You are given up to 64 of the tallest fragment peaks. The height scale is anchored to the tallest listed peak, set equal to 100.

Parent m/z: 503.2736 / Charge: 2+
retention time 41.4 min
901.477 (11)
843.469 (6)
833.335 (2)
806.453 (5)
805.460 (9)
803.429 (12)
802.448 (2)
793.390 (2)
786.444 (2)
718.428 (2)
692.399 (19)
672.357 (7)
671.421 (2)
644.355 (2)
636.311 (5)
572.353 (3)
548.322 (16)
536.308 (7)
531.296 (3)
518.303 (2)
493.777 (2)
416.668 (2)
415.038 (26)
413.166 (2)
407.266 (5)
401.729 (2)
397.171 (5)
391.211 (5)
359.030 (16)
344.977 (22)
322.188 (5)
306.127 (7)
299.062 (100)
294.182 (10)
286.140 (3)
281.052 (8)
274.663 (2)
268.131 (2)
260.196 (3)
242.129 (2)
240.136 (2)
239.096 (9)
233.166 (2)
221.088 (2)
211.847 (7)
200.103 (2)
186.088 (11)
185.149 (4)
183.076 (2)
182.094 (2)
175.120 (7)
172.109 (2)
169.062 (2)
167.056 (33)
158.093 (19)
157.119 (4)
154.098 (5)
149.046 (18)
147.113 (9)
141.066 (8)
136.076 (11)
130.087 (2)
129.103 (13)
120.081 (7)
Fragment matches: y1+ = 147.11, y2+ = 294.18, y3+ = 407.27, y4+ = 536.31, y6+ = 692.40, b2+ = 186.09, y1-H2O+ = 129.10, y1-NH3+ = 130.09, y4-H2O+ = 518.30, y7-H2O+ = 802.45, y7-NH3+ = 803.43, y7-H2O++ = 401.73, b2-NH3+ = 169.06, a2+ = 158.09, internal-GVE-H2O = 268.13, internal-GVE = 286.14, F immonium = 120.08
Putative peptide: NAQGVELFK [0.99]
PTMs: none
Formula: C45H72N12O14
Calculated mass: 1004.5291 Da
Explained intensity: 24%
Bonds covered: 6 of 8
Source protein: Uncharacterized protein (BruAb1_1363, Q57CE0)
Residues whose order the peaks leave open: N1-A2, G4-V5
Apparently also in the isolation window: YGDVANLVR (2+), giving y1+ = 175.12, y5+ = 572.35, y6+ = 671.42, y7+ = 786.44, y8+ = 843.47

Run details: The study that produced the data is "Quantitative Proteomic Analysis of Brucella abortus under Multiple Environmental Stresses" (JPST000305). Species: Brucella abortus. Experimental condition: strain: 104-M; material: cells. Digestion protease: trypsin. The peptides were measured on Q Exactive.